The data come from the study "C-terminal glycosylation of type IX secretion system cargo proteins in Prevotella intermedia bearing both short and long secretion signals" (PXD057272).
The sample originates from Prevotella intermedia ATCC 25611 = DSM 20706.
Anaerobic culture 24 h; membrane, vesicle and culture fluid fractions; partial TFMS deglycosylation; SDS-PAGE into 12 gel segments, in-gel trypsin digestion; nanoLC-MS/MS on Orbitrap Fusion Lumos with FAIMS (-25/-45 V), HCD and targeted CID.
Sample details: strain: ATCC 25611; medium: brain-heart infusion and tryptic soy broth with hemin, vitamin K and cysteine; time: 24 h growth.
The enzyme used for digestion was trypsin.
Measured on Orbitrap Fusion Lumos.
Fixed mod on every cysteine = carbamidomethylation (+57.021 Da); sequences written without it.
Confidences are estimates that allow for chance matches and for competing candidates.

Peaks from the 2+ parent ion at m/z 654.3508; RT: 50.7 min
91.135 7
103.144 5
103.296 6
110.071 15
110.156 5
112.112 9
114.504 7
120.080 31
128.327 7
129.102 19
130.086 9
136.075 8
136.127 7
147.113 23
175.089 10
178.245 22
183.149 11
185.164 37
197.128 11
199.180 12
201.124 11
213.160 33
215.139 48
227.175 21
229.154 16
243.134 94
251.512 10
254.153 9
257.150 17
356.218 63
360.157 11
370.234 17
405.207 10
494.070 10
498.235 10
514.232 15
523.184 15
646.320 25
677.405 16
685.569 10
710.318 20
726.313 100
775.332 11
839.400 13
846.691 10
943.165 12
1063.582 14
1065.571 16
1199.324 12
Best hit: IELLIPDFM(+31.99)GK
Certainty: high
Backbone bonds with an ion: 6 of 10; Source protein: Lipoyl synthase (lipA, A0A2M8TQ23); Protein positions: 460-470; Neutral mass: 1306.687 Da
Explained peaks:
  147.113 y1
  514.232 y4
  726.313 y6
  839.400 y7
  1065.571 y9
  243.134 b2
  356.218 b3
  129.102 y1-H2O
  130.086 y1-NH3
  215.139 a2
  199.180 internal LL-CO
  227.175 internal LL
  360.157 internal PDF
  523.184 internal PDFM(+31.99)
  120.080 immonium F